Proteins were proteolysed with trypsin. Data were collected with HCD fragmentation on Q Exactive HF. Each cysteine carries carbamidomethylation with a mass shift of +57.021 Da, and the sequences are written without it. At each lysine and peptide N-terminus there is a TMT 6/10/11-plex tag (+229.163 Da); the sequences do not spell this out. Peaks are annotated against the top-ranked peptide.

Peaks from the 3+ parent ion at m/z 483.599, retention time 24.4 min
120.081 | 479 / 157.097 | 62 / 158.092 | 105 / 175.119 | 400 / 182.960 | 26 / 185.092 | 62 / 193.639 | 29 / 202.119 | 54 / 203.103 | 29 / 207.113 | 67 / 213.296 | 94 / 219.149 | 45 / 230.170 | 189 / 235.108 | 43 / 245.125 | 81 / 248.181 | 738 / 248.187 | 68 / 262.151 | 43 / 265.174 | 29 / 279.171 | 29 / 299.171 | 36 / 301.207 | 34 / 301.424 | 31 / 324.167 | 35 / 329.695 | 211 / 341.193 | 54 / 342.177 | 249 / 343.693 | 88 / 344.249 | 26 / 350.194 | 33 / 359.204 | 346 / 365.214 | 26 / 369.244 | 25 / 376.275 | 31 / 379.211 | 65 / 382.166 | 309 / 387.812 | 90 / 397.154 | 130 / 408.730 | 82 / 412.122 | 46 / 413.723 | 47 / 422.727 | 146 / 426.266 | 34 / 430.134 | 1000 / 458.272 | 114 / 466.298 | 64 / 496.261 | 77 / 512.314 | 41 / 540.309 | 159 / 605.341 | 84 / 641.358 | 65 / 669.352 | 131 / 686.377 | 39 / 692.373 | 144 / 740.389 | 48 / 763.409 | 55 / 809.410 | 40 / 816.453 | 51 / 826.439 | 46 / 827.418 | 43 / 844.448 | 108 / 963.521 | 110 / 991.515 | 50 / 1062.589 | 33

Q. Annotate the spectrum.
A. 175.119 (y1); 262.151 (y2); 359.204 (y3); 458.272 (y4); 605.341 (y5); 692.373 (y6); 763.409 (y7); 193.639 (b1²⁺); 279.171 (b3²⁺); 686.377 (b4); 343.693 (b4²⁺); 379.211 (b5²⁺); 844.448 (b6); 422.727 (b6²⁺); 991.515 (b7); 496.261 (b7²⁺); 158.092 (y1-NH3); 245.125 (y2-NH3); 341.193 (y3-H2O); 342.177 (y3-NH3); 426.266 (b2-NH3); 540.309 (b3-NH3); 669.352 (b4-NH3); 740.389 (b5-NH3); 826.439 (b6-H2O); 827.418 (b6-NH3); 413.723 (b6-H2O²⁺); 816.453 (a6); 963.521 (a7); 157.097 (int PS-CO); 185.092 (int PS); 207.113 (int SF-CO); 235.108 (int SF); 120.081 (imm. F); 230.170 (cleaved tag)

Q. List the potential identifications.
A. RGNEASFVPSR (confident, 99%)